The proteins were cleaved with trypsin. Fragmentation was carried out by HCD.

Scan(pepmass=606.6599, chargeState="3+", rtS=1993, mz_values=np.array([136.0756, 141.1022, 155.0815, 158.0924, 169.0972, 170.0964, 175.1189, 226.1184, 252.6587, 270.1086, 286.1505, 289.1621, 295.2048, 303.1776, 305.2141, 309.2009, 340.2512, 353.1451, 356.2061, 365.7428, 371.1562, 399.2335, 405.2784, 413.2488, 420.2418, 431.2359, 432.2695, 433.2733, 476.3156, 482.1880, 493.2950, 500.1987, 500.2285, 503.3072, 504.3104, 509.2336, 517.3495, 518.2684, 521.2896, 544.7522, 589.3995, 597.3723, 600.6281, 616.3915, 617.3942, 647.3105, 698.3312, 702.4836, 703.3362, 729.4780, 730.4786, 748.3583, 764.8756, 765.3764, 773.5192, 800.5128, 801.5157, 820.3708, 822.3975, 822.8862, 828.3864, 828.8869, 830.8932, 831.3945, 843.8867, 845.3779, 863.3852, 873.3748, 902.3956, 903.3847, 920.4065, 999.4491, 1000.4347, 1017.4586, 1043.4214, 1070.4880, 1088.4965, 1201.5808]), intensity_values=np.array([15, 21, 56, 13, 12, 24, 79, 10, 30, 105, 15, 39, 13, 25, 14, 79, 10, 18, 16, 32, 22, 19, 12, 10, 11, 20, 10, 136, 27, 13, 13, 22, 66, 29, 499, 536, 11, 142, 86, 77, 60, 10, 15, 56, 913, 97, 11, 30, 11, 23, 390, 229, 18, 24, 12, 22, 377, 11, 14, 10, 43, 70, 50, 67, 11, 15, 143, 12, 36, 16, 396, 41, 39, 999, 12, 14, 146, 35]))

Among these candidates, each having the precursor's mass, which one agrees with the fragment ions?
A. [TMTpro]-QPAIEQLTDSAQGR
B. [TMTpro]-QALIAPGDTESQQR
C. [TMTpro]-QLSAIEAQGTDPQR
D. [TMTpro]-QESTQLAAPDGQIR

(B)
Looking at matched b and y ions, we get 4 for A, 18 for B, 3 for C and 2 for D.

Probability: 0.99
What each peak is: 175.1189 y1, 303.1776 y2, 431.2359 y3, 518.2684 y4, 647.3105 y5, 748.3583 y6, 863.3852 y7, 920.4065 y8, 1017.4586 y9, 509.2336 y9++, 1088.4965 y10, 544.7522 y10++, 1201.5808 y11, 433.2733 b1, 504.3104 b2, 617.3942 b3, 730.4786 b4, 801.5157 b5, 158.0924 y1-NH3, 286.1505 y2-NH3, 845.3779 y7-H2O, 902.3956 y8-H2O, 903.3847 y8-NH3, 999.4491 y9-H2O, 1000.4347 y9-NH3, 500.2285 y9-H2O++, 1070.4880 y10-H2O, 405.2784 a1, 476.3156 a2, 589.3995 a3, 702.4836 a4, 773.5192 a5, 141.1022 int. AP-CO, 155.0815 int. PG, 169.0972 int. AP, 226.1184 int. APG, 270.1086 int. PGD, 371.1562 int. PGDT, 500.1987 int. PGDTE, 305.2141 whole tag